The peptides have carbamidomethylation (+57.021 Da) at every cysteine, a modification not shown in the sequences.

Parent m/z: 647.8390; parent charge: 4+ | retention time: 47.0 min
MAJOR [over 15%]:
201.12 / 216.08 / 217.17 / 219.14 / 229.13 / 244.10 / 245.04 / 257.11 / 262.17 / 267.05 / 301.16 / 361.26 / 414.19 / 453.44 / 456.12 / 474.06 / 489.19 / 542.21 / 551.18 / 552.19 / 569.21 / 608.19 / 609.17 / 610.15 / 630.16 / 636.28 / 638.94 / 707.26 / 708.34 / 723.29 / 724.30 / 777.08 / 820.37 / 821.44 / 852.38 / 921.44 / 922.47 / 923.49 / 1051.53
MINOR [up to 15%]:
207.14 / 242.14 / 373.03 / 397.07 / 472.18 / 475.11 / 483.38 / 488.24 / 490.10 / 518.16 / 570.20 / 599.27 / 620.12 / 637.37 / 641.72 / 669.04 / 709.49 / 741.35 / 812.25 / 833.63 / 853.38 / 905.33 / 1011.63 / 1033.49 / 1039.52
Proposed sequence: NGELKPGDKLDSVQALAESFQVSR (confident, 99%)
Mods: none; Theoretical neutral mass: 2587.3242 Da; Cleavages seen: 12 of 23; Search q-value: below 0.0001; Protein match: HTH-type transcriptional regulator LutR (lutR, O07007); Protein positions: 4-27; Protein's organism: Bacillus subtilis; Residues the ladder does not order: N1-E3, P6-Q14, S23-R24
Peak assignments:
mz,ion
262.17,y2
301.16,b3
361.26,y3
414.19,b4
472.18,y4-NH3
489.19,y4
490.10,y4 M+1
542.21,b5
636.28,y5
637.37,y5 M+1
723.29,y6
724.30,y6 M+1
741.35,b14^2+
777.08,b15^2+
833.63,b16^2+
852.38,y7
853.38,y7 M+1
921.44,b9-H2O
922.47,b9-NH3
923.49,y8

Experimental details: The sample comes from Bacillus subtilis subsp. subtilis NCIB 3610 = ATCC 6051 = DSM 10. The sample: strain: NCIB 3610; material: pellicle biofilm cells; time: 32 h. The protease here was trypsin. Spectra were acquired by HCD fragmentation. Fragment m/z values are accurate only to about 0.5.